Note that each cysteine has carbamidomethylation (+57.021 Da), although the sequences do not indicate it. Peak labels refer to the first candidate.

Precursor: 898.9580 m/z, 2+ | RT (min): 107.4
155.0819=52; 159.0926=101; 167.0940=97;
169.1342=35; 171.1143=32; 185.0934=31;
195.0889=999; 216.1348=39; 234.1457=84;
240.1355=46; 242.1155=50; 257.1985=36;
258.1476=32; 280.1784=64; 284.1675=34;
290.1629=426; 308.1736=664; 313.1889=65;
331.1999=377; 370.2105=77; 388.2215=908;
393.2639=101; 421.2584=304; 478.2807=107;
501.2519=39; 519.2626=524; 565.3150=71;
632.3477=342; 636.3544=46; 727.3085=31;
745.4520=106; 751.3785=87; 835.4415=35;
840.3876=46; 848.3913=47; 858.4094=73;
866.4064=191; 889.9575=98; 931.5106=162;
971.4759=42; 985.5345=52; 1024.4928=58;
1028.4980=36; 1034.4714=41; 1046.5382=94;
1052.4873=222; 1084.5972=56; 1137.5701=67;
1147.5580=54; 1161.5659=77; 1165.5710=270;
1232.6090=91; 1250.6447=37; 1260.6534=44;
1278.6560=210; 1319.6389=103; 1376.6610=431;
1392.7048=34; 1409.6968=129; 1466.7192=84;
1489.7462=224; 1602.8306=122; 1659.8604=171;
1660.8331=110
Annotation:
| m/z | ion |
|---|---|
| 195.0889 | b2 |
| 388.2215 | y4 |
| 308.1736 | b3 |
| 519.2626 | y5 |
| 1376.6610 | y13 |
| 290.1629 | b3-H2O |
| 331.1999 | y3 |
| 632.3477 | y6 |
| 421.2584 | b4 |
| 1165.5710 | b11 |
| 1489.7462 | y14 |
| 1052.4873 | b10 |
| 1278.6560 | b12 |
| 866.4064 | b9 |
| 1659.8604 | y16 |
| 931.5106 | y8 |
| 1409.6968 | b13 |
| 1602.8306 | y15 |
| 478.2807 | b5 |
| 1319.6389 | y12 |
| 393.2639 | a4 |
| 159.0926 | imm. W |
| 889.9575 | prec-H2O 2+ |
| 167.0940 | a2 |
| 1046.5382 | y9 |
| 1232.6090 | y11 |
| 751.3785 | b8 |
| 234.1457 | y2 |
| 1466.7192 | b14 |
| 1161.5659 | y10 |
| 370.2105 | y4-H2O |
| 565.3150 | b6 |
| 1137.5701 | a11 |
| 313.1889 | y3-H2O |
| 280.1784 | a3 |
| 1024.4928 | a10 |
| 1147.5580 | b11-H2O |
| 155.0819 | GP internal |
| 242.1155 | GPS internal |
| 848.3913 | b9-H2O |
| 636.3544 | b7 |
| 240.1355 | LGS-H2O internal |
| 1260.6534 | b12-H2O |
| 1034.4714 | b10-H2O |
| 216.1348 | y2-H2O |
| 501.2519 | y5-H2O |
| 258.1476 | LGS internal |
| 171.1143 | GL internal |
| 185.0934 | PS internal |
Possible peptides:
- HGLLGSADDWLLMGPSK: 0.99
Chemical formula: C80H125N21O24S
Mass error: +4.9 ppm
Bond coverage: 15 of 16
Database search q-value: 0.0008
Species: Bombyx mori
Neutral mass: 1795.901 Da
Residues whose order the peaks leave open: S16-K17

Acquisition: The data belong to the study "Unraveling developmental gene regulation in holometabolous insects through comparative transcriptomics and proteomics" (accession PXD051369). Source species: Bombyx mori. Sample conditions: material: whole animal; time: egg, freshly laid (white); stage: egg. Protease used: trypsin. Fragmentation by HCD; spectra measured on Orbitrap Exploris 480.